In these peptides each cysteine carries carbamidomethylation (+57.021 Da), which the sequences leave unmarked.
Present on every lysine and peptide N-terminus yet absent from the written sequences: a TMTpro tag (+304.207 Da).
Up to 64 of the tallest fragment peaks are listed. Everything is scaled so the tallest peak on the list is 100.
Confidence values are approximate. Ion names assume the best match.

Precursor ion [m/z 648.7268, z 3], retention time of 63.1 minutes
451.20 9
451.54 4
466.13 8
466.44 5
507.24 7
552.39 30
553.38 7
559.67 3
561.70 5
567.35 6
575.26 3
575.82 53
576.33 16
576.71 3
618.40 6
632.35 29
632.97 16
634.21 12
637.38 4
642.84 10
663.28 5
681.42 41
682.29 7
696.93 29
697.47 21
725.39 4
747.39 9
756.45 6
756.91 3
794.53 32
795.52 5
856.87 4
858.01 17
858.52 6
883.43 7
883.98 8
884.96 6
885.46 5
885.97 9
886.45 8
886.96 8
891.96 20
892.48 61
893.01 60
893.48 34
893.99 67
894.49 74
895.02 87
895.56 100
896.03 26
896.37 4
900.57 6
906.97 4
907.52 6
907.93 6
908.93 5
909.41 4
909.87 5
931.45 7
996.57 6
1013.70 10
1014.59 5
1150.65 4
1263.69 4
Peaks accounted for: y2+ +TK at 552.39, y3+ +E at 681.42, y4+ +I at 794.53, y5++ +H at 466.44, b5+ at 900.57, b6+ +L at 1013.70, b6++ at 507.24, b7+ +H at 1150.65, b7++ at 575.82, b8+ +I at 1263.69, b8++ at 632.35, b9++ +E at 696.93, b10++ +T at 747.39, b6-NH3+ at 996.57, y1+ or b5++ at 451.20, precursor-H2O+++ at 642.84, y2+ iso1 at 553.38, y3+ iso1 at 682.29, y4+ iso1 at 795.52, b6+ iso1 at 1014.59
Suggested sequence: GRPVWLHIETK
How sure: 0.99
Molecular formula: C78[13C]14H148N20[15N]4O21
Error: -0.8 ppm
Share of listed intensity explained: 28%
Cleavages seen: 6 of 10
Species: Streptomyces formicae
Precursor neutral mass: 1943.159 Da

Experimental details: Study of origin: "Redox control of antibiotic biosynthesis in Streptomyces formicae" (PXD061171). Sample: Streptomyces formicae. Sample details: material: whole-cell biomass; medium: SFM agar; time: 5 days growth. The digest was prepared with trypsin. Setup: Orbitrap Eclipse, CID. The fragment scans are low resolution (about ±0.5 m/z).